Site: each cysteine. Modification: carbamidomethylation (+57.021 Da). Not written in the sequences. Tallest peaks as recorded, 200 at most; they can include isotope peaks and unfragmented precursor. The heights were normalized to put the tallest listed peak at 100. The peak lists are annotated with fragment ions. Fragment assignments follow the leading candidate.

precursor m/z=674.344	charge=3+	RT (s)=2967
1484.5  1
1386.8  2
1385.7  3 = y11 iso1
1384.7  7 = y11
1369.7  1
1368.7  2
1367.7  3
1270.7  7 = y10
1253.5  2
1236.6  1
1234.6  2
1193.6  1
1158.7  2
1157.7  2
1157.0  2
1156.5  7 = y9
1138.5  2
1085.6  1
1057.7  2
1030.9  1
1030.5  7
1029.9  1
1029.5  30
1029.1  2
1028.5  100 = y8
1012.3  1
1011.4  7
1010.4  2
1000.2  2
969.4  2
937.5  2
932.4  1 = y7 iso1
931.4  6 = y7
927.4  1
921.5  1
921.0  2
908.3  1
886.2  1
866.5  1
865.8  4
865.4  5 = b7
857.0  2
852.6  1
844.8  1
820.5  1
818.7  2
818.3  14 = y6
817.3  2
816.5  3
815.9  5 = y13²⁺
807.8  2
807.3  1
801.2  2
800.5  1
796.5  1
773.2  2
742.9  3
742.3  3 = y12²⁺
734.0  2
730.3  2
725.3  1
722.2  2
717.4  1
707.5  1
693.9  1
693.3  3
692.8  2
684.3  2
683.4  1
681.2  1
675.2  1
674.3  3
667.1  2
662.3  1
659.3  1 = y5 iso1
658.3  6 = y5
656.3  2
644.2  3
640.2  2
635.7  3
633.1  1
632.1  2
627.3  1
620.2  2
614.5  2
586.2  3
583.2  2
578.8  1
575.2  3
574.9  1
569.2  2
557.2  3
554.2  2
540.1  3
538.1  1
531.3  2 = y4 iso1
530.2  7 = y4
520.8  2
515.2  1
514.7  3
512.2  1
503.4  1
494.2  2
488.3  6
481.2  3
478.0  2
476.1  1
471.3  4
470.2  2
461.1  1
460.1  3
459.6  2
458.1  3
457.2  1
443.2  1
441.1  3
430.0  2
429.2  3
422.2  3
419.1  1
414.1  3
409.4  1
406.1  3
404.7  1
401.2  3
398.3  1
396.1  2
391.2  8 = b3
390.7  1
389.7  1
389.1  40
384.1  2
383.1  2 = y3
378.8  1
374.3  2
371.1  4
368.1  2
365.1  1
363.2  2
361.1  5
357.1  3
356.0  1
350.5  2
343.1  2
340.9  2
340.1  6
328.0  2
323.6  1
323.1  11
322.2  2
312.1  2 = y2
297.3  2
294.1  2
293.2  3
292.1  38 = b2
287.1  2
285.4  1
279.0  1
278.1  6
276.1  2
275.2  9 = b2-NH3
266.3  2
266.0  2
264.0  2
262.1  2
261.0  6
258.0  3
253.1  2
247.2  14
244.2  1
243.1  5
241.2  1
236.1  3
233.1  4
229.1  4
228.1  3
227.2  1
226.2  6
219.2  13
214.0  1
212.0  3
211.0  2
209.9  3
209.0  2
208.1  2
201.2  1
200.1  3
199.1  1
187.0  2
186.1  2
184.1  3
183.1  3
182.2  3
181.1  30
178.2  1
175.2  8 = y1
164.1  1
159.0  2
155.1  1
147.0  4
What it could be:
1. YQVFVNNKPICQFAHR (0.99)
PTMs: only the fixed ones; Share of listed intensity explained: 32%; Backbone bonds with an ion: 14 of 15; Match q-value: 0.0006; Peptide ends: one end was not made by the enzyme

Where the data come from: The digestion used trypsin. Fragmentation: HCD. Fragments were measured at unit resolution, so match them within 0.5 m/z.